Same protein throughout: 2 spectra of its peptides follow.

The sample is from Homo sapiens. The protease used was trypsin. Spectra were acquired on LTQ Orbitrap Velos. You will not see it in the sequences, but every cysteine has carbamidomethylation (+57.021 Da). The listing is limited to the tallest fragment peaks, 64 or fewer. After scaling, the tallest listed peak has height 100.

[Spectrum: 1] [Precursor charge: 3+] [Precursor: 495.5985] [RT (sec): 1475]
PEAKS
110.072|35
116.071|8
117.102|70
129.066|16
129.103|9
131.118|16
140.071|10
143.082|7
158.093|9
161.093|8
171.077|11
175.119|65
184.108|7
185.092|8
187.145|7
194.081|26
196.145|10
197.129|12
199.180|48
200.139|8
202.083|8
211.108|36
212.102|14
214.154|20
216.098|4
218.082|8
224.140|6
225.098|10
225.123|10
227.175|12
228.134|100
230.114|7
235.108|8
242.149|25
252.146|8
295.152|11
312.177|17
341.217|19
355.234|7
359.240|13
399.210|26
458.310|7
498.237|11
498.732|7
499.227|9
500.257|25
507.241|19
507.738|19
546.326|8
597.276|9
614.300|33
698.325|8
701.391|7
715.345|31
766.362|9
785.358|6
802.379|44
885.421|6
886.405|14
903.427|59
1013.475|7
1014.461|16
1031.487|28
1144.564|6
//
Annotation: 175.119 is y1, 312.177 is y2, 399.210 is y3, 500.257 is y4, 614.300 is y5, 715.345 is y6, 802.379 is y7, 903.427 is y8, 1031.487 is y9, 1144.564 is y10, 228.134 is b2, 341.217 is b3, 158.093 is y1-NH3, 295.152 is y2-NH3, 597.276 is y5-NH3, 698.325 is y6-NH3, 785.358 is y7-NH3, 885.421 is y8-H2O, 886.405 is y8-NH3, 1013.475 is y9-H2O, 1014.461 is y9-NH3, 507.241 is y9-H2O 2+, 507.738 is y9-NH3 2+, 211.108 is b2-NH3, 200.139 is a2, 199.180 is internal II-CO, 212.102 is internal QT-H2O, 214.154 is internal QI-CO, 216.098 is internal TN, 225.098 is internal SH, 227.175 is internal II, 230.114 is internal QT, 242.149 is internal QI, 355.234 is internal QII, 110.072 is immonium H
Match: VQIIQTSTNTSHR
Estimated probability: 99%
Runners-up: nothing close

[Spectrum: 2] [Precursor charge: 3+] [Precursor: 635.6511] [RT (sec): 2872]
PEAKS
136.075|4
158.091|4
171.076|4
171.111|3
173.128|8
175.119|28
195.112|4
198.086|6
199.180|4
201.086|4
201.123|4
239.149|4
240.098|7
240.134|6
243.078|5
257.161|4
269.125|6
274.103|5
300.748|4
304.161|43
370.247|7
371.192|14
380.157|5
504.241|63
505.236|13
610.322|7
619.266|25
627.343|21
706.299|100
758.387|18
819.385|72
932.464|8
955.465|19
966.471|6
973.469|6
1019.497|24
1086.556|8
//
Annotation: 175.119 is y1, 304.161 is y2, 504.241 is y4, 619.266 is y5, 706.299 is y6, 819.385 is y7, 932.464 is y8, 1019.497 is y9, 257.161 is b2, 370.247 is b3, 627.343 is b5, 758.387 is b6, 973.469 is b8, 1086.556 is b9, 158.091 is y1-NH3, 239.149 is b2-H2O, 240.134 is b2-NH3, 610.322 is b5-NH3, 955.465 is b8-H2O, 173.128 is internal SL-CO, 201.086 is internal AE, 201.123 is internal SL, 274.103 is internal SDA, 371.192 is internal QIE
Match: KQIEQMQSLISDAEER
Estimated probability: 99%
Runners-up: nothing close

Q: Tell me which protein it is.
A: Keratin, type II cytoskeletal 1b (KRT77, Q7Z794).

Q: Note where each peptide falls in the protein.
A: KQIEQMQSLISDAEER (401-416), VQIIQTSTNTSHR (562-574).

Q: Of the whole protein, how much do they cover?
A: covered=29; length=578 residues; coverage=5%